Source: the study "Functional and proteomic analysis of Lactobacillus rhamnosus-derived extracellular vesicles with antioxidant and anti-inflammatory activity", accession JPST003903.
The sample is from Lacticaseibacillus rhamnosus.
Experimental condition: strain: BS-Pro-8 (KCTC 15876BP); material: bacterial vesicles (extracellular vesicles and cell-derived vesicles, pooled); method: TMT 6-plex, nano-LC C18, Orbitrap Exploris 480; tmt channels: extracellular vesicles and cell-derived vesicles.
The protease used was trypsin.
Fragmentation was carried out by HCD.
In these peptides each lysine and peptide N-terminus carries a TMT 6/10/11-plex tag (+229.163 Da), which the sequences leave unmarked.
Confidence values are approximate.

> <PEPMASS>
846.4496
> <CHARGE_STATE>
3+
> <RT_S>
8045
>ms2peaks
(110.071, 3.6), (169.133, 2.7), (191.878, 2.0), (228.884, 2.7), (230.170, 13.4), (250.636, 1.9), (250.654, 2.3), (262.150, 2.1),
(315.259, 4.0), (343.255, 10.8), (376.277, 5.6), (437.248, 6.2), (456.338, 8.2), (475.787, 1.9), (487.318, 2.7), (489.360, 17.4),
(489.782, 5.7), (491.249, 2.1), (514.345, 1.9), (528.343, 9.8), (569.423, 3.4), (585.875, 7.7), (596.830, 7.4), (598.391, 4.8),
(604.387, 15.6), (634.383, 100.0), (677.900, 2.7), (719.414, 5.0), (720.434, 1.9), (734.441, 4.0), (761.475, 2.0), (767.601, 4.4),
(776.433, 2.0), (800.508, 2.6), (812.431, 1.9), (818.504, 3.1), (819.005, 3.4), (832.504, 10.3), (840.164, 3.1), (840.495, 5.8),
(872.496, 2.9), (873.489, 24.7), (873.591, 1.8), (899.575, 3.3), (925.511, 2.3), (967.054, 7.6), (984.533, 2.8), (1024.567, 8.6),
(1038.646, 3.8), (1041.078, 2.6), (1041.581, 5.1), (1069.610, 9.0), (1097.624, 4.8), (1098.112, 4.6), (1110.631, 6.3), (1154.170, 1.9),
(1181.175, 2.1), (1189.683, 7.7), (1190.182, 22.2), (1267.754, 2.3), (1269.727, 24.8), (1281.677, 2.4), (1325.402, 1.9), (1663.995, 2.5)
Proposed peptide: ALLQADHVDPAVLM[Oxidation]ALEQDSR (prob. 0.60)
Peak assignments:
230.170  cleaved tag
596.830  b9^2+
489.782  b7^2+
110.071  immonium H
1281.677  y12-64
262.150  y2